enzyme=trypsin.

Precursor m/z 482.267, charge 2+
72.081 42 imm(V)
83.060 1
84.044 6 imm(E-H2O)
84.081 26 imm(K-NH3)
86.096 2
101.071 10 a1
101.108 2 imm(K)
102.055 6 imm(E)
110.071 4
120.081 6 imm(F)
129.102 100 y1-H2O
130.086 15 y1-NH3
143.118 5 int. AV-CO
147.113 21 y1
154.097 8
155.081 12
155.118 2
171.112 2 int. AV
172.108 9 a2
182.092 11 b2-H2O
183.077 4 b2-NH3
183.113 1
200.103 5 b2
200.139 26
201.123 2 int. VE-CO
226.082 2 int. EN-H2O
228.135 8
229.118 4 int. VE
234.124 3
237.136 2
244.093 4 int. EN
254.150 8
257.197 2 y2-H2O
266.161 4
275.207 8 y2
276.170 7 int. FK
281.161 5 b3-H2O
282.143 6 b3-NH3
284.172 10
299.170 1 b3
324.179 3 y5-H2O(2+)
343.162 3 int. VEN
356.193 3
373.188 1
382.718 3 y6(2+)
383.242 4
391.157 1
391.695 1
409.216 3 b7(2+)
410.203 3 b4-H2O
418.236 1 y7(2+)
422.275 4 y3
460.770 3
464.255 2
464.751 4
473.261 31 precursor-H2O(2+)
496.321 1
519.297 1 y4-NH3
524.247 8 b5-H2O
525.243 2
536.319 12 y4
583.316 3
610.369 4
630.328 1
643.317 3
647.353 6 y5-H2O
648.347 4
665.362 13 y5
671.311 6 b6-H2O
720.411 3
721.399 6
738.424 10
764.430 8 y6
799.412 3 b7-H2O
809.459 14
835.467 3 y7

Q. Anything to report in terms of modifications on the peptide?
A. No, nothing to report.

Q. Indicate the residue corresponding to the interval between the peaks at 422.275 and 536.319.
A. The residue matching the gap of 114.044 is asparagine (N), residue mass 114.043.

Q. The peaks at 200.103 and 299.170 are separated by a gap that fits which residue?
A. A residue mass of 99.068, that of valine (V), matches the observed gap of 99.067.

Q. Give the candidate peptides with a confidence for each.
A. QAVENFKK
Confidence in the match: 0.99
Alternative assignments: none in contention

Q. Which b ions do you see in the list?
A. b2, b3 and b7.

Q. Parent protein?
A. Beta-lactamase HcpA (hcpA, O25001, Helicobacter pylori), residues 223 to 230.

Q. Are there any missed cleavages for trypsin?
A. The number of missed sites is 1: after K7.

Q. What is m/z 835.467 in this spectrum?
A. That peak, m/z 835.467, is y7: the last 7 residues (AVENFKK), charge 1+.